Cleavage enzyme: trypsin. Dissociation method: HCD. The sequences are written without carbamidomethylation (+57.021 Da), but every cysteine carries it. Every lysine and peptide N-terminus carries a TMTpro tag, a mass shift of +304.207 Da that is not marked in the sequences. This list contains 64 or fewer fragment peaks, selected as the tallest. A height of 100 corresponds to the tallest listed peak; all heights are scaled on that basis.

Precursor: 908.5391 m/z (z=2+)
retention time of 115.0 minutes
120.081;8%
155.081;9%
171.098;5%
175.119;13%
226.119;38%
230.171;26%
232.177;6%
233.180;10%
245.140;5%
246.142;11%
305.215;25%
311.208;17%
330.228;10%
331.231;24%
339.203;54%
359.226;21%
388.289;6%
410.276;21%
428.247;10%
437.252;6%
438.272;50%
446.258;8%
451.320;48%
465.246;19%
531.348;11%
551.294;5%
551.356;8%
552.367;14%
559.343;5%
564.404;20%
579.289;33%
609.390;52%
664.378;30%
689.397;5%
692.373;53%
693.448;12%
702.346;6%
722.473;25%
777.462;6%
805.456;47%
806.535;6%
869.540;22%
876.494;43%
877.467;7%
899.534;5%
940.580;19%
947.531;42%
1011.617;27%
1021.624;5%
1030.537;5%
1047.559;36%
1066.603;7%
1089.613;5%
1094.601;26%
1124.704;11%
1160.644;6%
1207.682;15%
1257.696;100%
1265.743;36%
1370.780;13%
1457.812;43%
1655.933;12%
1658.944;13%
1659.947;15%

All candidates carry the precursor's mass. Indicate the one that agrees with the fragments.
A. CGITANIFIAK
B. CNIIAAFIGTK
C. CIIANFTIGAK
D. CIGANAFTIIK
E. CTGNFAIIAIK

(B)
b and y ions that find a matching peak: 2 for A, 16 for B, 4 for C, 3 for D and 3 for E.

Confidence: 99%
Marked peaks: imm F at 120.081, tag ion at 305.215, a1+ at 437.252, y1+ at 451.320, b1+ at 465.246, a2+ at 551.294, y2+ at 552.367, b2+ at 579.289, y3+ at 609.390, a3+ at 664.378, b3+ at 692.373, y4+ at 722.473, a4+ at 777.462, b4+ at 805.456, y5+ at 869.540, b5+ at 876.494, precursor-H2O++ at 899.534, y6+ at 940.580, b6+ at 947.531, y7+ at 1011.617, a7+ at 1066.603, b7+ at 1094.601, y8+ at 1124.704, b8+ at 1207.682